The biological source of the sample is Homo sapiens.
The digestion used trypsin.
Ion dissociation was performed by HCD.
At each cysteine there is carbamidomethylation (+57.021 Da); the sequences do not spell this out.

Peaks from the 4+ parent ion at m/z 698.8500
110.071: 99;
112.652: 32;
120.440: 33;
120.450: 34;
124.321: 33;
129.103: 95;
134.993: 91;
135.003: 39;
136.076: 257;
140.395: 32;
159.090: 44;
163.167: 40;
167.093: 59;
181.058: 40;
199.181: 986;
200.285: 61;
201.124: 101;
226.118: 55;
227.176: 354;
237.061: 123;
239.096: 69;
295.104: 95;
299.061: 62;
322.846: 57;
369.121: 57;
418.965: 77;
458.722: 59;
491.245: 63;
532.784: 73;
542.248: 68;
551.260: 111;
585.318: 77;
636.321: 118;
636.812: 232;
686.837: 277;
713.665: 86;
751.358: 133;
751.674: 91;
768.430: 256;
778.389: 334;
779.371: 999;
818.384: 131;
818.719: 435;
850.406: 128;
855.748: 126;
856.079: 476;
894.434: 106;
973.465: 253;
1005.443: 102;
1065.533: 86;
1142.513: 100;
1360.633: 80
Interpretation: LILSLDKDTYEETGLQGHPSQ[+0.9840]FSGR
Match confidence: 90%
Also possible: none close
PTMs: deamidation on Q21
Formula: C122H190N32O43
Theoretical neutral mass: 2791.3665 Da
Error: +1.6 ppm
Measured neutral mass: 2791.371 Da
Order not fixed by the main ion series: S4-L5, D6-K7, D8-E11, G14-L15, P19-R25
Assignments: 779.37 y7, 458.72 y8++, 973.47 y9, 551.26 y10++, 636.32 y12++, 686.84 y13++, 751.36 y14++, 1005.44 y18++, 751.67 y20+++, 818.38 y22+++, 856.08 y23+++, 227.18 b2, 542.25 y10-H2O++, 199.18 a2, 201.12 internal LS, 110.07 immonium H, 136.08 immonium Y